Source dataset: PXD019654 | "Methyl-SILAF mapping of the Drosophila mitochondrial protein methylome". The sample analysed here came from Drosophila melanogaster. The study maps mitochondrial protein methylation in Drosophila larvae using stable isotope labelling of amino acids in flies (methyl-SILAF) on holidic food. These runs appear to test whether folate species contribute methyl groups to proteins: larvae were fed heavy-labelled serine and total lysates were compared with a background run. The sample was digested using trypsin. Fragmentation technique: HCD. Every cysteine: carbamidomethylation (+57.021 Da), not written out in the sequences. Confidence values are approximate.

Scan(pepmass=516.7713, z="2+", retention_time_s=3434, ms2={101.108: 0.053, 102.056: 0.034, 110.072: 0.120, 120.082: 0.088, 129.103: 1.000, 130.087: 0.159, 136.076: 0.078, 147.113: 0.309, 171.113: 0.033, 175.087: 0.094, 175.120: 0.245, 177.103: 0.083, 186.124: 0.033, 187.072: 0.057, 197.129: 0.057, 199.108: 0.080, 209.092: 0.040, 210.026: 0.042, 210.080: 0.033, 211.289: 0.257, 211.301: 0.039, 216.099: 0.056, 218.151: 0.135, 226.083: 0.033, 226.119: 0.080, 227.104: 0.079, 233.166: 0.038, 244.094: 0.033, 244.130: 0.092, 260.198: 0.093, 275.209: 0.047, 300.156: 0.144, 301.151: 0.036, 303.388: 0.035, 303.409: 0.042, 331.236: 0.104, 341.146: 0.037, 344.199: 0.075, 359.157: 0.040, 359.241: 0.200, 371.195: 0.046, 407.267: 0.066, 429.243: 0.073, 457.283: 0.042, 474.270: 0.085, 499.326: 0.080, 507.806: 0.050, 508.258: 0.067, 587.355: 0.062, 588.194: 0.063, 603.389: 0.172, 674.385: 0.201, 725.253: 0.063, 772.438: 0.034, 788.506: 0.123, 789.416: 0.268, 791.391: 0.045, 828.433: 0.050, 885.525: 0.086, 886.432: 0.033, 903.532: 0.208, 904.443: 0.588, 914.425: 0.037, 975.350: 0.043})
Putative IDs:
  KDDSIDAIR (confidence 99%)
PTMs: none
Monoisotopic mass: 1031.5247 Da
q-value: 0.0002
Observed mass: 1031.528 Da
Order not fixed by the main ion series: A7-I8
Explained peaks:
904.443	y8
789.416	y7
175.120	y1
674.385	y6
359.241	y3
300.156	internal IDA
244.130	b2
474.270	y4
226.119	b2-H2O
227.104	b2-NH3
508.258	p-NH3++
587.355	y5
101.108	a1
359.157	b3
341.146	b3-H2O
886.432	y8-H2O
Looks chimeric with: KDGKPVFLK, 2+, precursor 516.32. Ions: y1 147.113, y2 260.198, b3 301.151, y3 407.267, y5 603.389, b7 772.438, y7 788.506, b8 885.525, y8 903.532